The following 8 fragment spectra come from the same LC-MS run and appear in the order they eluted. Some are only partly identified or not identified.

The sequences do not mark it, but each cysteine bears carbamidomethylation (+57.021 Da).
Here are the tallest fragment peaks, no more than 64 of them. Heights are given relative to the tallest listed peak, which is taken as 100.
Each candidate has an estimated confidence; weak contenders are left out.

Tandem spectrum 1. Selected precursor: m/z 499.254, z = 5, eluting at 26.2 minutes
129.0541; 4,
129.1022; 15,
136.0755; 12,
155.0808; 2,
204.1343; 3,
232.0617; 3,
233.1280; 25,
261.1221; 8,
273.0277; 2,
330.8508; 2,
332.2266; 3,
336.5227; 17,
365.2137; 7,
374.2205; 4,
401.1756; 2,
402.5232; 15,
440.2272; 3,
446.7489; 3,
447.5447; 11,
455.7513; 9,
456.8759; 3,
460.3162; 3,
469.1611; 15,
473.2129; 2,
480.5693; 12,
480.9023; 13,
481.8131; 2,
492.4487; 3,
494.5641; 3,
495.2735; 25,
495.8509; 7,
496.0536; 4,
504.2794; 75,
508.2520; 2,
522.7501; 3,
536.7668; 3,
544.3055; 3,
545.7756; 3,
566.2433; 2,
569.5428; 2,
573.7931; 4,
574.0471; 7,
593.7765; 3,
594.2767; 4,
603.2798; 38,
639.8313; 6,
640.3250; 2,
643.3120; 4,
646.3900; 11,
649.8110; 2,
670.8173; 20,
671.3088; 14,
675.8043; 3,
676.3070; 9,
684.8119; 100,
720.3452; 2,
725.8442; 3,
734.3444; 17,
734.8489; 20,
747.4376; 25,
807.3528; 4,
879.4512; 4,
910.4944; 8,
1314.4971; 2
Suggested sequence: EALEHKDREDYVPYTGEKKGK
Certainty: 90%
Chemical formula: C109H170N30O37
Order not fixed by the main ion series: E1-V12, G16-E17, G20-K21
Peak identities:
* 129.1022 = y1-H2O
* 136.0755 = imm(Y)
* 204.1343 = y2
* 233.1280 = int. PY-CO
* 261.1221 = int. PY
* 332.2266 = y3
* 336.5227 = y9 3+
* 365.2137 = y7-H2O 2+
* 374.2205 = y7 2+
* 401.1756 = int. DRE
* 446.7489 = y8-H2O 2+
* 455.7513 = y8 2+
* 460.3162 = y4
* 495.2735 = y9-H2O 2+
* 495.8509 = precursor-NH3 5+
* 496.0536 = precursor-NH3 5+ 13C
* 504.2794 = y9 2+
* 545.7756 = b9-H2O 2+
* 603.2798 = b10-H2O 2+
* 646.3900 = y6
* 684.8119 = b11-H2O 2+
* 734.3444 = b12-H2O 2+
* 734.8489 = b12-NH3 2+
* 747.4376 = y7
* 910.4944 = y8

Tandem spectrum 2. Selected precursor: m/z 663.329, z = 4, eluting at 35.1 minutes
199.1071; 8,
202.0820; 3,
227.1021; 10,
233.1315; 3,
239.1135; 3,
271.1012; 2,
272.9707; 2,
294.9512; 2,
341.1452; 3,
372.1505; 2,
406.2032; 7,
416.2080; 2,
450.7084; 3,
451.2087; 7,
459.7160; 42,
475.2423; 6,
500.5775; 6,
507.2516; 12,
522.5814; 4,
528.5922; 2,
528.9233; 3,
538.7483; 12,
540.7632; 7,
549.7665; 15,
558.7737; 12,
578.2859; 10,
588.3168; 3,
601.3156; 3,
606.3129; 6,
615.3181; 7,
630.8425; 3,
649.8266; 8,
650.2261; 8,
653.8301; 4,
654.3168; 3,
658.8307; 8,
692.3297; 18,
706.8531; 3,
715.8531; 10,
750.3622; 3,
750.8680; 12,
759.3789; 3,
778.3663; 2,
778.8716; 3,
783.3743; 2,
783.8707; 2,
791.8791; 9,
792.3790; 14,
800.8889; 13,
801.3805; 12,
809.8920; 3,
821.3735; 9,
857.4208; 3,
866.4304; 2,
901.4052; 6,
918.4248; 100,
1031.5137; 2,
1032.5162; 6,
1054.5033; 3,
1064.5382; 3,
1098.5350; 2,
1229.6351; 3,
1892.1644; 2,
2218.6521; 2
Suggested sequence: THVHIGEGPSTISNSTIPENATSSGR via the M+1 peak
Certainty: 90%
Chemical formula: C109H177N35O42
Order not fixed by the main ion series: T1-H2, V3-H4, I5-G8, P9-T11, S15-T16, S23-R26
Peak identities:
* 199.1071 = int. PE-CO
* 202.0820 = int. SN
* 227.1021 = int. PE
* 239.1135 = b2
* 341.1452 = int. PEN
* 406.2032 = y4
* 416.2080 = b8 2+
* 450.7084 = y9-H2O 2+
* 451.2087 = y9-H2O 2+ 13C
* 459.7160 = y9 2+
* 475.2423 = b4
* 507.2516 = y5
* 549.7665 = b11-H2O 2+
* 558.7737 = b11 2+
* 578.2859 = y6
* 606.3129 = b12-H2O 2+
* 615.3181 = b12 2+
* 649.8266 = b13-H2O 2+
* 658.8307 = b13 2+
* 692.3297 = y7
* 706.8531 = b14-H2O 2+
* 715.8531 = b14 2+
* 750.3622 = b15-H2O 2+
* 750.8680 = b15-H2O 2+ 13C
* 800.8889 = b16-H2O 2+
* 801.3805 = b16-NH3 2+
* 809.8920 = b16 2+
* 821.3735 = y8
* 866.4304 = b17 2+
* 901.4052 = y9-NH3
* 918.4248 = y9
* 1031.5137 = y10
* 1032.5162 = y10 13C
* 1098.5350 = b11-H2O
* 1229.6351 = b12

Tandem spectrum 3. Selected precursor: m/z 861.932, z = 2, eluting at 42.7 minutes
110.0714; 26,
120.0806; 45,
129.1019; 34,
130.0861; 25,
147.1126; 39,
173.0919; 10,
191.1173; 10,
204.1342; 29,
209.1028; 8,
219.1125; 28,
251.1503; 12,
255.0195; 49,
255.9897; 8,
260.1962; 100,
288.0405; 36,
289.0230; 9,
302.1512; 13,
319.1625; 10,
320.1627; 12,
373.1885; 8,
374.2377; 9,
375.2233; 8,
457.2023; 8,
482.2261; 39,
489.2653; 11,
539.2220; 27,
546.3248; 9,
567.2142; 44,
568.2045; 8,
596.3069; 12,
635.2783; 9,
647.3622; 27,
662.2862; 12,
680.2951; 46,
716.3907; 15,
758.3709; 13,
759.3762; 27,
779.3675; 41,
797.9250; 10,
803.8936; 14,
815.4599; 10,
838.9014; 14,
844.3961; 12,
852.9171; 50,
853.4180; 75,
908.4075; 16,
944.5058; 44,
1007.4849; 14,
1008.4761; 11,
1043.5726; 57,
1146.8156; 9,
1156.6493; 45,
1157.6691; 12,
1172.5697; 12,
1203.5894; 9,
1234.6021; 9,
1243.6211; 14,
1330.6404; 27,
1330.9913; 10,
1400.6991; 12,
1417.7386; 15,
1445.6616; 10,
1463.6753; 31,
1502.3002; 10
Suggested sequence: ENDAHLVEVNLNN[Deamidated]IK
Certainty: 98%
Chemical formula: C73H119N21O27
Order not fixed by the main ion series: E1-A4, N10-L11
Peak identities:
* 110.0714 = imm(H)
* 129.1019 = y1-H2O
* 130.0861 = y1-NH3
* 147.1126 = y1
* 209.1028 = int. AH
* 251.1503 = int. HL
* 260.1962 = y2
* 375.2233 = y3
* 457.2023 = int. NLNN[Deamidated]
* 489.2653 = y4
* 539.2220 = a5
* 567.2142 = b5
* 647.3622 = y11 2+
* 662.2862 = b6-H2O
* 680.2951 = b6
* 716.3907 = y6
* 779.3675 = b7
* 815.4599 = y7
* 853.4180 = precursor-NH3 2+
* 908.4075 = b8
* 944.5058 = y8
* 1007.4849 = b9
* 1043.5726 = y9
* 1156.6493 = y10
* 1234.6021 = b11
* 1330.6404 = b12-H2O
* 1445.6616 = b13-H2O
* 1463.6753 = b13

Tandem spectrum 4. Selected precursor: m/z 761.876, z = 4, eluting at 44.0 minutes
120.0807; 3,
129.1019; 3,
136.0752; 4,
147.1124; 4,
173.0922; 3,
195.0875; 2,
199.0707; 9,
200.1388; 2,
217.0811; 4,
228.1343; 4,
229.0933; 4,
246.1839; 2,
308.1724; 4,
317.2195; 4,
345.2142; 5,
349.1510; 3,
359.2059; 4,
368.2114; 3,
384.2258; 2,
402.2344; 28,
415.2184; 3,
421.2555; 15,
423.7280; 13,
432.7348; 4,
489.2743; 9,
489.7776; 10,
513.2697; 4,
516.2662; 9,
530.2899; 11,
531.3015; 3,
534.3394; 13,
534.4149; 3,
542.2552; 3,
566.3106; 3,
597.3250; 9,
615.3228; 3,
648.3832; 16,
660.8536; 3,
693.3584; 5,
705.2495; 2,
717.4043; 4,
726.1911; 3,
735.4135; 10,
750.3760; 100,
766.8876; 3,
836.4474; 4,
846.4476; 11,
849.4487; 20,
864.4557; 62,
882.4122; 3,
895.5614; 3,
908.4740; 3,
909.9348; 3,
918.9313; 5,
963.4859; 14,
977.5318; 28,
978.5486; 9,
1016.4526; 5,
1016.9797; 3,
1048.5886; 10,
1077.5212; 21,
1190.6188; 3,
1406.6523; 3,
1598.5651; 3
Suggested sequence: HGIILNSEIATN[Deamidated]GETSDTLNNVGYQGPTK
Certainty: 85%
Alternatives: HGIILNSEIATNGETSDTLNNVGYQGPTK via the M+1 peak 10%
The extra dalton could be deamidation or an isotope peak.
Chemical formula: C129H206N36O49
Order not fixed by the main ion series: H1-G2, T11-T18, P27-T28
Peak identities (best match):
* 129.1019 = y1-H2O
* 136.0752 = imm(Y)
* 147.1124 = y1
* 173.0922 = int. AT
* 195.0875 = b2
* 199.0707 = int. SE-H2O
* 200.1388 = int. LN-CO
* 217.0811 = int. SE
* 228.1343 = int. LN
* 229.0933 = int. NN
* 308.1724 = b3
* 345.2142 = y3
* 349.1510 = int. GYQ
* 359.2059 = b7-H2O 2+
* 368.2114 = b7 2+
* 384.2258 = y4-H2O
* 402.2344 = y4
* 415.2184 = int. EIAT
* 421.2555 = b4
* 423.7280 = b8-H2O 2+
* 432.7348 = b8 2+
* 489.2743 = b9 2+
* 489.7776 = b9 2+ 13C
* 513.2697 = y5-NH3
* 530.2899 = y5
* 534.3394 = b5
* 566.3106 = b11-H2O 2+
* 648.3832 = b6
* 693.3584 = y6
* 717.4043 = b7-H2O
* 735.4135 = b7
* 750.3760 = y7
* 846.4476 = b8-H2O
* 849.4487 = y8
* 864.4557 = b8
* 882.4122 = y17-NH3 2+
* 918.9313 = b18-H2O 2+
* 963.4859 = y9
* 977.5318 = b9
* 1048.5886 = b10
* 1077.5212 = y10
* 1190.6188 = y11

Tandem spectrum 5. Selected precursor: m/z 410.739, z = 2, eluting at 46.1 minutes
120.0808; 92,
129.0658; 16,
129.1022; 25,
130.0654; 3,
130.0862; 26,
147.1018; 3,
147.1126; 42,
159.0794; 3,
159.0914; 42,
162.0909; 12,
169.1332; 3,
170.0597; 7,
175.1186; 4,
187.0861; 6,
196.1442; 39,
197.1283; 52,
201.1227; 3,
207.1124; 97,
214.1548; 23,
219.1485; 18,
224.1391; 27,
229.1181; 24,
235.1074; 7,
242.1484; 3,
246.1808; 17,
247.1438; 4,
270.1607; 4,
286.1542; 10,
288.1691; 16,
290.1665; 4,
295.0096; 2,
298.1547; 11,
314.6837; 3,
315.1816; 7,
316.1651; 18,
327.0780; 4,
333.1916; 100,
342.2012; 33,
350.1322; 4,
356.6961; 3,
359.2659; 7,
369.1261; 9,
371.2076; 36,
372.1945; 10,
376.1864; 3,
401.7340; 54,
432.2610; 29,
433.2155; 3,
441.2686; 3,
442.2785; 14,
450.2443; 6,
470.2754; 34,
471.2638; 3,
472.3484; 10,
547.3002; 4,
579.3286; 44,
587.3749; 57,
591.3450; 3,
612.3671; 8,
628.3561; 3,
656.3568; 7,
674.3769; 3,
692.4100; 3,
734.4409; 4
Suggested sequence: QIFVWK
Certainty: 99%
Chemical formula: C42H61N9O8
Order not fixed by the main ion series: none
Peak identities:
* 120.0808 = imm(F)
* 129.1022 = y1-H2O
* 130.0862 = y1-NH3
* 147.1126 = y1
* 159.0914 = imm(W)
* 214.1548 = a2
* 219.1485 = int. FV-CO
* 224.1391 = b2-H2O
* 242.1484 = b2
* 247.1438 = int. FV
* 286.1542 = int. VW
* 290.1665 = y4 2+
* 315.1816 = y2-H2O
* 316.1651 = y2-NH3
* 333.1916 = y2
* 371.2076 = b3-H2O
* 372.1945 = b3-NH3
* 401.7340 = precursor-H2O 2+
* 432.2610 = y3
* 470.2754 = b4-H2O
* 471.2638 = b4-NH3
* 579.3286 = y4
* 656.3568 = b5-H2O
* 674.3769 = b5
* 692.4100 = y5

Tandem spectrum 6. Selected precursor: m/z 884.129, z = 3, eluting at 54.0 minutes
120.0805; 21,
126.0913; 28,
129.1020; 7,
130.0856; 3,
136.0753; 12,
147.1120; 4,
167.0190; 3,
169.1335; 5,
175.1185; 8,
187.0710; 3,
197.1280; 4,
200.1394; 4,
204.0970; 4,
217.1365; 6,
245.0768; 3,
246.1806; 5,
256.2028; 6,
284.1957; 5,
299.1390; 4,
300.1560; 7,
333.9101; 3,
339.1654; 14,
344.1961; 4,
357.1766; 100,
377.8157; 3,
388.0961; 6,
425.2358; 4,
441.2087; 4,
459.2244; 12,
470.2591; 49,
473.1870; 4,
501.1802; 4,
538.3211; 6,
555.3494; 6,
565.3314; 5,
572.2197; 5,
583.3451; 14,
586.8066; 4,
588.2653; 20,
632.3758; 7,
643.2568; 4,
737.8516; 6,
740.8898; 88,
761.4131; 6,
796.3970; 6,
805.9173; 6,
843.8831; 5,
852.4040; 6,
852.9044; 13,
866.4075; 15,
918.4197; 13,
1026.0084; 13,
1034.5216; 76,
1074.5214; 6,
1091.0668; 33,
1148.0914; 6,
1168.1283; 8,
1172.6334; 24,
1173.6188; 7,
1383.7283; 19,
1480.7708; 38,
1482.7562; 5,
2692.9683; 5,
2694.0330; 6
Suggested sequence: [Acetyl]-GEKILPVFDEPPNPTNVEESLKR
Certainty: 80%
Alternatives: GEK[Acetyl]ILPVFDEPPNPTNVEESLKR 10%
The fragments leave the site open.
Peak identities (best match):
* 120.0805 = imm(F)
* 169.1335 = int. PV-CO
* 175.1185 = y1
* 197.1280 = int. PV
* 200.1394 = y3-NH3 2+
* 245.0768 = int. DE
* 339.1654 = b3-H2O
* 344.1961 = int. PVF
* 357.1766 = b3
* 459.2244 = int. PVFD
* 470.2591 = b4
* 555.3494 = a5
* 565.3314 = b5-H2O
* 583.3451 = b5
* 588.2653 = int. PVFDE
* 632.3758 = y5
* 740.8898 = y13 2+
* 761.4131 = y6
* 796.3970 = y14-H2O 2+
* 1026.0084 = y18-NH3 2+
* 1034.5216 = y18 2+
* 1074.5214 = b19 2+
* 1091.0668 = y19 2+
* 1172.6334 = y10
* 1383.7283 = y12
* 1480.7708 = y13

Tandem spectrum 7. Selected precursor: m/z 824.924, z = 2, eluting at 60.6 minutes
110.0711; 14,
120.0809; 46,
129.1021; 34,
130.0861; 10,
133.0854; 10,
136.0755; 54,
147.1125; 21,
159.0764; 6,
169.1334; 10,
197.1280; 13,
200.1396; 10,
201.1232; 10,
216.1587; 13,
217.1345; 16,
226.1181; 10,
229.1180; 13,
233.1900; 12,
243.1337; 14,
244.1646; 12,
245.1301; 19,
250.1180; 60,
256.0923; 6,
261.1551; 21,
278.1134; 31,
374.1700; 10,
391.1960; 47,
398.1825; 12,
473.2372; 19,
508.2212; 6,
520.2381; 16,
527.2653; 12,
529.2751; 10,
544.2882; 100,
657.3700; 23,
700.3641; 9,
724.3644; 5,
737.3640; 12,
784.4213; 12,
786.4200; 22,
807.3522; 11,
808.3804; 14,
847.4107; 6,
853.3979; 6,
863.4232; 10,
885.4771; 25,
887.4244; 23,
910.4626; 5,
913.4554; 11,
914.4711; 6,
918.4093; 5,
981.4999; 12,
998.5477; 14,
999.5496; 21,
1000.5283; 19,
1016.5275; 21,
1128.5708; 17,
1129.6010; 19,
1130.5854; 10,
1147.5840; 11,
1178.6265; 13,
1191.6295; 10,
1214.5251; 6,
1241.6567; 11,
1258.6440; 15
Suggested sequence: NYLELMVELPWNK
Certainty: 99%
Chemical formula: C77H117N17O21S
Order not fixed by the main ion series: N1-Y2, P10-W11
Peak identities:
* 129.1021 = y1-H2O
* 130.0861 = y1-NH3
* 136.0755 = imm(Y)
* 147.1125 = y1
* 201.1232 = int. VE-CO
* 217.1345 = int. LM-CO
* 229.1180 = int. VE
* 243.1337 = int. LE
* 245.1301 = int. LM
* 250.1180 = a2
* 261.1551 = y2
* 278.1134 = b2
* 374.1700 = b3-NH3
* 391.1960 = b3
* 398.1825 = int. PWN
* 520.2381 = b4
* 527.2653 = y4-NH3
* 544.2882 = y4
* 657.3700 = y5
* 786.4200 = y6
* 863.4232 = b7
* 885.4771 = y7
* 1016.5275 = y8
* 1129.6010 = y9
* 1258.6440 = y10

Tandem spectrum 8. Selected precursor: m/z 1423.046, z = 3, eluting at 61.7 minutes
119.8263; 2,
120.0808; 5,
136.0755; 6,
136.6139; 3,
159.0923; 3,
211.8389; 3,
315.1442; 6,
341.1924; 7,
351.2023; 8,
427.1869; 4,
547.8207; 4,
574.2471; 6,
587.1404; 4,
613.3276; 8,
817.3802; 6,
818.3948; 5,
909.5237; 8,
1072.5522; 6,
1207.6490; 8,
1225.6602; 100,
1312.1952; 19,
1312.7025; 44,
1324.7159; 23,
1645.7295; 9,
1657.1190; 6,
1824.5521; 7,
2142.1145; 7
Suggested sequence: LDYSEFFTEDVGQLPGLTIWQIENFVPVLVEEAFHGK
Certainty: 60%
Peak identities:
* 120.0808 = imm(F)
* 136.0755 = imm(Y)
* 159.0923 = imm(W)
* 315.1442 = int. WQ
* 341.1924 = y3
* 613.3276 = y11 2+
* 817.3802 = y7
* 1207.6490 = y11-H2O
* 1225.6602 = y11
* 1312.1952 = y23 2+
* 1312.7025 = y23 2+ 13C
* 1324.7159 = y12
* 2142.1145 = y18

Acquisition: Sample from Homo sapiens. The peptides come from proteins digested with trypsin. Which fragmentation method? HCD.